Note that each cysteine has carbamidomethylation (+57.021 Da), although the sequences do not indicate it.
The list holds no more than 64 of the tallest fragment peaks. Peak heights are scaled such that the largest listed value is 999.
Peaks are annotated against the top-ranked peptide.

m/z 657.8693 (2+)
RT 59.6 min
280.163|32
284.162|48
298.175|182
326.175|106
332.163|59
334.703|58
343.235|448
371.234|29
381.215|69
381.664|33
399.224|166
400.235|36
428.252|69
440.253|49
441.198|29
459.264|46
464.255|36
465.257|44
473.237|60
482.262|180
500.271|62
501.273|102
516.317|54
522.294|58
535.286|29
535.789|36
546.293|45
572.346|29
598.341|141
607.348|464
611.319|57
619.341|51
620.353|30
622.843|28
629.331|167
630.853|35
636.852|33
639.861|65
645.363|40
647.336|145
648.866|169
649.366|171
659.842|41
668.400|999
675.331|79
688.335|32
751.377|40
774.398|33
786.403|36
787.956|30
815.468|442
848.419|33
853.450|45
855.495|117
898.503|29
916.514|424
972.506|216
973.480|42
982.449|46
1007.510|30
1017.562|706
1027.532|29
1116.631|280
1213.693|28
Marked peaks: 343.235: y3 +PVK | 668.400: y6 +PLD | 334.703: y6^2 | 815.468: y7 +F | 916.514: y8 +T | 1017.562: y9 +T | 1116.631: y10 +V | 1213.693: y11 +P | 607.348: y11^2 | 298.175: b3 +TPV | 399.224: b4 +T | 500.271: b5 +T | 647.336: b6 +F | 972.506: b9 +PLD | 440.253: y4-H2O | 898.503: y8-H2O | 598.341: y11-H2O^2 | 280.163: b3-H2O | 381.215: b4-H2O | 482.262: b5-H2O | 629.331: b6-H2O | 619.341: a6 | 648.866: precursor-H2O^2 | 459.264: int(TFPL) | 473.237: int(FPLD) | 522.294: int(PLDPV) | 546.293: int(PVTTF) | 649.366: precursor-H2O^2 iso1
Top candidate: TPVTTFPLDPVK [confident, 99%]
Share of listed intensity explained: 78% | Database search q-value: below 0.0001

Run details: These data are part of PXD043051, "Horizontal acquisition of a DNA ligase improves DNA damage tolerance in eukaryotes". The sample was taken from Adineta vaga. Sample details: material: whole animal soluble protein extract. The peptides come from proteins digested with trypsin. MS used: timsTOF Pro.